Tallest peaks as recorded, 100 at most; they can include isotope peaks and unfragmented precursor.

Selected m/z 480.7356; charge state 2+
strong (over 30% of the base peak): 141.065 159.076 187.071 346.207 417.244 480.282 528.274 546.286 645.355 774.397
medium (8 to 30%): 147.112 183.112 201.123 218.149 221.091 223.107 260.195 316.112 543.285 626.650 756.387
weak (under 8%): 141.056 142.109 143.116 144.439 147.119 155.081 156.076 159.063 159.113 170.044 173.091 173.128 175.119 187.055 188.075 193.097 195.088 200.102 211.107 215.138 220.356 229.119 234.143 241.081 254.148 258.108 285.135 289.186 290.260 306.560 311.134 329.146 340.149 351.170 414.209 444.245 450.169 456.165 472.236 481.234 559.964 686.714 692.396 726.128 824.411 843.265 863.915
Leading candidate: GEEVEAGAAK, near certain, 99%
Modifications: none
Calculated monoisotopic mass: 959.4560 Da
Bonds covered: 8 of 9
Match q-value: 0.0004
From protein: Inositol 1,4,5-trisphosphate-gated calcium channel ITPR3 (ITPR3, Q14573)
Position in protein: 1136-1145
Observed mass: 959.457 Da
Annotated peaks:
y1: 147.112
a2: 159.076
b2: 187.071
b2 13C: 188.075
int. AGA: 200.102
y2-17: 201.123
int. EV-18: 211.107
y2: 218.149
int. EV: 229.119
int. EAG: 258.108
y3: 289.186
b3: 316.112
int. EAGA: 329.146
y4: 346.207
y5: 417.244
y6-18: 528.274
y6: 546.286
y7: 645.355
y8-18: 756.387
y8: 774.397

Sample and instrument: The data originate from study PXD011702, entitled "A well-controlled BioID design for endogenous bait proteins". Species: Homo sapiens. Recorded for this sample: strain: HCT116; material: cells; treatment: doxorubicin and biotin; dose: doxorubicin 1 µM; biotin 50 µM; time: 24 h; medium: McCoy's 5A with dialyzed FBS; extract: streptavidin enrichment of biotinylated proteins. The digest was prepared with trypsin. Instrument = Q Exactive. Charge deconvolution was applied to those fragments whose charge was readable.